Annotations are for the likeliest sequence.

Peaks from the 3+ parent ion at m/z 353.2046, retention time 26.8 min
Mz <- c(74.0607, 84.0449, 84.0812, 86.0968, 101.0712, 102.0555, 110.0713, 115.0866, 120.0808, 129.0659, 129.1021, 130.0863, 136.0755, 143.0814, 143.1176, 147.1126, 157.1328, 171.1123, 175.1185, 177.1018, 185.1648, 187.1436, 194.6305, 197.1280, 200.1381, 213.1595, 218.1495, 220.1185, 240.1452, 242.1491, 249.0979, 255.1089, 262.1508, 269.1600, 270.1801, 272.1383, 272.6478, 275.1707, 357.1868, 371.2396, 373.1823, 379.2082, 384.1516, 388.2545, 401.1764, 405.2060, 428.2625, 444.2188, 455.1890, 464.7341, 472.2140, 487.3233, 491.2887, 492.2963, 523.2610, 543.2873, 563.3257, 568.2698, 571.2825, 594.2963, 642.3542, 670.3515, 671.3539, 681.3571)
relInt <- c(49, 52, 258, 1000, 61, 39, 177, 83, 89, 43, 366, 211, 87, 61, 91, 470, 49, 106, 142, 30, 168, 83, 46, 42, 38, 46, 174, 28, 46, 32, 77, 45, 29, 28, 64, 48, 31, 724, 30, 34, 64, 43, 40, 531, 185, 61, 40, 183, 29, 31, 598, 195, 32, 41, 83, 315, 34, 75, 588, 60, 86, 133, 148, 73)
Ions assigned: 74.0607 -> y1(2+); 84.0449 -> imm(E-H2O); 84.0812 -> imm(K-NH3); 86.0968 -> imm(L/I); 101.0712 -> GA-CO internal; 102.0555 -> imm(E); 129.0659 -> GA internal; 129.1021 -> y1-H2O; 130.0863 -> y1-NH3; 143.1176 -> AV-CO internal; 147.1126 -> y1; 171.1123 -> AV internal; 185.1648 -> VI-CO internal; 194.6305 -> y4(2+); 200.1381 -> y2-H2O; 213.1595 -> VI internal; 218.1495 -> y2; 255.1089 -> b2-NH3; 270.1801 -> AVV internal; 272.1383 -> b2; 275.1707 -> y3; 357.1868 -> REA internal; 373.1823 -> a3; 384.1516 -> b3-NH3; 388.2545 -> y4; 401.1764 -> b3; 444.2188 -> a4; 455.1890 -> b4-NH3; 472.2140 -> b4; 487.3233 -> y5; 543.2873 -> a5; 571.2825 -> b5; 642.3542 -> a6; 670.3515 -> b6
Best match: DREAVVIGAK (99%)
Error: -0.7 ppm
Bonds covered: 8 of 9
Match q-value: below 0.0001
Protein match: Protein GrpE (grpE, A0A9R0P7P7)
Location: 101-110
Neutral mass: 1056.592 Da
Residues whose order the peaks leave open: D1-R2
Likely co-fragmented peptide: LQHLYTER/3 at m/z 353.86, with 175.1185 -> y1; 242.1491 -> b2; 379.2082 -> b3; 405.2060 -> y3; 568.2698 -> y4; 681.3571 -> y5

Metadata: Derived from Amycolatopsis mediterranei S699. Sample details: material: cells. The protein sample was treated with trypsin for digestion. Note that the instrument was Q Exactive.